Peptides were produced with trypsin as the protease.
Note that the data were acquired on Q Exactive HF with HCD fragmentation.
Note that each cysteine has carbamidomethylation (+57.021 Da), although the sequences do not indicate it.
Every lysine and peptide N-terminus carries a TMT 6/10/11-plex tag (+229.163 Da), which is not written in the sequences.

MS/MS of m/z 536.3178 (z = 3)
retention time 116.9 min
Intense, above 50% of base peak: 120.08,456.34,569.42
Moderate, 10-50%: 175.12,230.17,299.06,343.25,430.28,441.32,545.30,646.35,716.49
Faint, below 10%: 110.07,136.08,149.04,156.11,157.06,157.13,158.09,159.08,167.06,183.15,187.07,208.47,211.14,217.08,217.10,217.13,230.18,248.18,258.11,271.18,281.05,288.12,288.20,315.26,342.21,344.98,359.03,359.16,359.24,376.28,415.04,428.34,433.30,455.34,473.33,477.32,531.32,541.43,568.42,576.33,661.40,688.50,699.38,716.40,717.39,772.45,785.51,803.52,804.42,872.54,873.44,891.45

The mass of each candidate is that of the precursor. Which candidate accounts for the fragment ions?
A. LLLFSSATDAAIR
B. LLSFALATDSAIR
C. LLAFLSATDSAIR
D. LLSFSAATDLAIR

It is A, LLLFSSATDAAIR.

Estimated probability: 99%
Interpreted peaks: y1 at 175.12 | y2 at 288.20 | y3 at 359.24 | y4 at 430.28 | y5 at 545.30 | y6 at 646.35 | y7 at 717.39 | y8 at 804.42 | y9 at 891.45 | b1 at 343.25 | b2 at 456.34 | b3 at 569.42 | b4 at 716.49 | b5 at 803.52 | y1-17 at 158.09 | y2-17 at 271.18 | y3-17 at 342.21 | y7-18 at 699.38 | y9-18 at 873.44 | b5-18 at 785.51 | b6-18 at 872.54 | a1 at 315.26 | a2 at 428.34 | a3 at 541.43 | a4 at 688.50 | int. SA at 159.08 | int. DA at 187.07 | int. TD at 217.08 | int. DAA at 258.11 | int. ATD at 288.12 | int. ATDA at 359.16 | imm. F at 120.08 | whole tag at 230.17